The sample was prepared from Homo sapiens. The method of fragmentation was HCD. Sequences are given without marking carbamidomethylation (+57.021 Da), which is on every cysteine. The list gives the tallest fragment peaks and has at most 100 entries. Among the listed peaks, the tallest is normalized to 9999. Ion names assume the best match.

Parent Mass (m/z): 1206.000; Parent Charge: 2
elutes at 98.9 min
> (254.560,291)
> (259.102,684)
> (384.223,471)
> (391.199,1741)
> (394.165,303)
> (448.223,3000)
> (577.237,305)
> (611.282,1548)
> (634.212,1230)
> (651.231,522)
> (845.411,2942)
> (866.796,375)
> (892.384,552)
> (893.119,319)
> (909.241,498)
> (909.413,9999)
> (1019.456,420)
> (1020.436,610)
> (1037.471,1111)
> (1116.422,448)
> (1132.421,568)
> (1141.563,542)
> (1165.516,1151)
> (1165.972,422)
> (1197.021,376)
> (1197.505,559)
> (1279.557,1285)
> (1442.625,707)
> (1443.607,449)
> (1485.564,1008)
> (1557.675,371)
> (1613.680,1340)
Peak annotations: 391.199 -> y3 +PM[Oxidation]K, 448.223 -> y4 +G, 611.282 -> y5 +Y, 909.413 -> y8 +PSN, 1037.471 -> y9 +Q, 1165.516 -> y10 +Q, 1279.557 -> y11 +N, 1442.625 -> y12 +Y, 1613.680 -> y14 +GN, 259.102 -> b3 +SGN, 651.231 -> b6 +YND, 1132.421 -> b10, 384.223 -> y4-CH4SO, 845.411 -> y8-CH4SO, 892.384 -> y8-NH3, 1019.456 -> y9-H2O, 1020.436 -> y9-NH3, 634.212 -> b6-NH3, 1485.564 -> b13-NH3, 1197.505 -> parent-NH3^2
Leading candidate: SGNYNDFGNYNQQPSNYGPM[Oxidation]K
Match confidence: almost certain, 99%
Formula: C103H143N29O37S; Theoretical neutral mass: 2409.9920 Da; Protein's organism: Homo sapiens; Residues whose order the peaks leave open: S1-N3, Y4-D6, G8-N9, P14-N16, P19-K21